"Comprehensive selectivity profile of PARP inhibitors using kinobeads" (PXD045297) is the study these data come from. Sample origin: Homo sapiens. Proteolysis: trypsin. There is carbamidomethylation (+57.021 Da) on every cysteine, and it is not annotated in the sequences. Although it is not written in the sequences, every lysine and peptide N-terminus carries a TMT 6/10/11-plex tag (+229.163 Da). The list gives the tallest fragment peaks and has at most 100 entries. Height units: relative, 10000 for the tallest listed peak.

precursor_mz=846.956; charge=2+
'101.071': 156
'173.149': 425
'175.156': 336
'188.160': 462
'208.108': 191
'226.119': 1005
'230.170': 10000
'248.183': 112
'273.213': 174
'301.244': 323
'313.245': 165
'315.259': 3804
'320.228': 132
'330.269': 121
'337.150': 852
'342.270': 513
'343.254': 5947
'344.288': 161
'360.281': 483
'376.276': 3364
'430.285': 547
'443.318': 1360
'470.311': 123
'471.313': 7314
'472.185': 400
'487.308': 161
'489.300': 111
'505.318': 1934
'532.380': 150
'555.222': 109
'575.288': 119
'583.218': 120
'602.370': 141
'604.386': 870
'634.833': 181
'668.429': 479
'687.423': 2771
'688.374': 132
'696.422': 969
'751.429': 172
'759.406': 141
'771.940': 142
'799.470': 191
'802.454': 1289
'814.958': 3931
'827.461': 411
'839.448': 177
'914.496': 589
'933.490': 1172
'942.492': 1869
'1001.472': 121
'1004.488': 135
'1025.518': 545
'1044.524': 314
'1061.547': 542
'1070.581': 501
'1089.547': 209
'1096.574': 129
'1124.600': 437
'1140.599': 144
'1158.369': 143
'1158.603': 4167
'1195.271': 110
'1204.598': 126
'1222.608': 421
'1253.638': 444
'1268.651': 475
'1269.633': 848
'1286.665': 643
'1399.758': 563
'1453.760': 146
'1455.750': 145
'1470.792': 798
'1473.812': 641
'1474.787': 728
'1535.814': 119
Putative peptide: IQPQMDM[Oxidation]VEK (confidence 99%)
Elemental formula: C67[13C]8H127N15[15N]2O22S2
Theoretical neutral mass: 1691.8992 Da
Protein: Ketosamine-3-kinase (FN3KRP, Q9HA64)
Organism: Homo sapiens
Stretches of unproven order: P3-Q4
Interpreted peaks: imm Q = 101.071, internal QP = 226.119, tag ion = 230.170, a1 = 315.259, b1 = 343.254, y1 = 376.276, a2 = 443.318, b2 = 471.313, internal PQMD = 472.185, y2-H2O = 487.308, y2 = 505.318, y3 = 604.386, a4 = 668.429, y4-CH4SO = 687.423, b4 = 696.422, y4 = 751.429, a5 = 799.470, y5-CH4SO = 802.454, prec-CH4SO^2 = 814.958, b5 = 827.461, a6 = 914.496, y6-CH4SO = 933.490, b6 = 942.492, y7-CH4SO = 1061.547, b8-CH4SO = 1124.600, y8-CH4SO = 1158.603, y8-H2O = 1204.598, y8 = 1222.608, b9-CH4SO = 1253.638, y9-CH4SO = 1286.665